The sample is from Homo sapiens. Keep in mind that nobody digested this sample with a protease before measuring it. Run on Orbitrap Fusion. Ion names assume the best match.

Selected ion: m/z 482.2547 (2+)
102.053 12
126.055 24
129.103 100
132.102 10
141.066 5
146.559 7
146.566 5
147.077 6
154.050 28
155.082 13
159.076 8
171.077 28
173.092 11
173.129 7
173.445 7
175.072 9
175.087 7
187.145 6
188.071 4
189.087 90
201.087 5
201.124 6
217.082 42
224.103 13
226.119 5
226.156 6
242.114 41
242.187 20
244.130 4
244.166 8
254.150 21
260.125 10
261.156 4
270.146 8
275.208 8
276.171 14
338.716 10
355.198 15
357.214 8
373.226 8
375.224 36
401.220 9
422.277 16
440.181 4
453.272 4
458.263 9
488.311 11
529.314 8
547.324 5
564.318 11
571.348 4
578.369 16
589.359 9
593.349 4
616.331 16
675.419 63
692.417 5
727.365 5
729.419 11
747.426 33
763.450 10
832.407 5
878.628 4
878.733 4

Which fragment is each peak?
m/z 132.102: y1
m/z 375.224: y3
m/z 488.311: y4
m/z 589.359: y5
m/z 747.426: y7
m/z 217.082: b2
m/z 832.407: b8
m/z 357.214: y3-H2O
m/z 571.348: y5-H2O
m/z 729.419: y7-H2O
m/z 189.087: a2
m/z 242.114: int(GTT-H2O)
m/z 260.125: int(GTT)
m/z 458.263: int(TLKD)

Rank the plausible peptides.
SEGTTLKDL
Conf.: 99%

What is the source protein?
TGF-beta receptor type-1 (TGFBR1, P36897), residues 172 to 180.

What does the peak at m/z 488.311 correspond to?
The ion y4 accounts for m/z 488.311: the last 4 residues (LKDL), charge 1+.

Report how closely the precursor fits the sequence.
Against the calculated m/z of 482.2533, the error is +2.9 ppm.

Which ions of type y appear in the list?
y1, y3, y4, y5 and y7.